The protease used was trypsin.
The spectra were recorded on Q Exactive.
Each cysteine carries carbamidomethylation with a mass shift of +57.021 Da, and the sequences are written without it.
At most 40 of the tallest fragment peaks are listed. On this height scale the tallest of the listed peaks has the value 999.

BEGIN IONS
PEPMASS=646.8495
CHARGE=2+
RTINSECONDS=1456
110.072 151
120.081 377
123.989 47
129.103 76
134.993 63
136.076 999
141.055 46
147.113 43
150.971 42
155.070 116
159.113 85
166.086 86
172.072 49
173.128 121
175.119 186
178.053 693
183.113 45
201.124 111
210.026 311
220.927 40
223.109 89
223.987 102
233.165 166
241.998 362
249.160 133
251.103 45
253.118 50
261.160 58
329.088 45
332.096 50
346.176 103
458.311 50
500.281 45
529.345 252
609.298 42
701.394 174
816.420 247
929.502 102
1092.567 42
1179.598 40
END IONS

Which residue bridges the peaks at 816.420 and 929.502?
The gap is 113.082, which matches leucine or isoleucine (L/I), residue mass 113.084.

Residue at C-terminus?
R, arginine.

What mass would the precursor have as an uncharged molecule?
M = (m/z − 1.00728) × 2 = 1291.684 Da.

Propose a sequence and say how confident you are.
ISYIDGDAGILR, 0.99

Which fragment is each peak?
mz,ion
136.076,immonium Y
173.128,a2+
175.119,y1+
183.113,b2-H2O+
201.124,b2+
223.109,internal-SY-CO
251.103,internal-SY
346.176,b3-H2O+
458.311,y4+
529.345,y5+
701.394,y7+
816.420,y8+
929.502,y9+
1092.567,y10+
1179.598,y11+

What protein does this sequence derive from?
Citrate synthase (LOC100805556, K7MR36), residues 112 to 123 (shared; other genes: 1).

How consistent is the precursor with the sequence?
Against the calculated m/z of 646.8459, the error is +5.6 ppm.

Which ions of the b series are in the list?
b2.

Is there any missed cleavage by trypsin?
No.